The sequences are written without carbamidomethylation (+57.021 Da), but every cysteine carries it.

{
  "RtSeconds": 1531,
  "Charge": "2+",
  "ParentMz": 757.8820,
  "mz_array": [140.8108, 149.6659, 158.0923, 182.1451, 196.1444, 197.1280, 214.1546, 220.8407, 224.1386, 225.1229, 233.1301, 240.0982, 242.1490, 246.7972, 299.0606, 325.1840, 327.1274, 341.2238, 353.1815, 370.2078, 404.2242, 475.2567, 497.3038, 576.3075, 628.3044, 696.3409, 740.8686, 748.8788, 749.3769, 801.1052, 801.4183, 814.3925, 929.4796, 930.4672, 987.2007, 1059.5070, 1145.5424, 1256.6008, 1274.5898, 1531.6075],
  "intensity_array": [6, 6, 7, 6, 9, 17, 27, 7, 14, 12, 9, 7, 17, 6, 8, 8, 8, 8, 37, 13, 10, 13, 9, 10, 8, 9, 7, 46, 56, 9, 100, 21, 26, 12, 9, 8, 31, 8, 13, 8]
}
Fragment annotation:
ion	m/z
y4	404.22
y5 +A	475.26
y6 +T	576.31
y8 +PQ	801.42
y9 +Q	929.48
y11 +SE	1145.54
b2 +QL	242.15
b3 +Q	370.21
y12-H2O^2+	628.30
b2-H2O	224.14
b2-NH3	225.12
b3-NH3	353.18
a2	214.15
prec-H2O^2+	748.88
prec-H2O^2+ isotope	749.38
Suggested sequence: QLQSEQPQTAAARS (prob. 0.99)
Elemental formula: C61H103N21O24
Theoretical neutral mass: 1513.7485 Da
Bonds covered: 7 of 13
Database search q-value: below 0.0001
Protein match: V-type proton ATPase subunit H (Atp6v1h, Q8BVE3)
Position in protein: 470-483
Species: Mus musculus
Measured neutral mass: 1513.749 Da

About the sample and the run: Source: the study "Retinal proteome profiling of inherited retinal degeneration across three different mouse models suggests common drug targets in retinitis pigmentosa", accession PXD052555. The sample was taken from Mus musculus. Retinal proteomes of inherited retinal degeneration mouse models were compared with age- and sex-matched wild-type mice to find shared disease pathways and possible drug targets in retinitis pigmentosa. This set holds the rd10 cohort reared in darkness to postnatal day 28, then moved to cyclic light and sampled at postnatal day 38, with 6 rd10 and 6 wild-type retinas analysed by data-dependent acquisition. Conditions of this sample: material: retina; genotype: wild type; health: healthy; time: postnatal day 38; setting: dark rearing to postnatal day 28, then cyclic light rearing for 9 days; sex: male. Protease: trypsin. MS2 spectra: HCD, acquired on Q Exactive.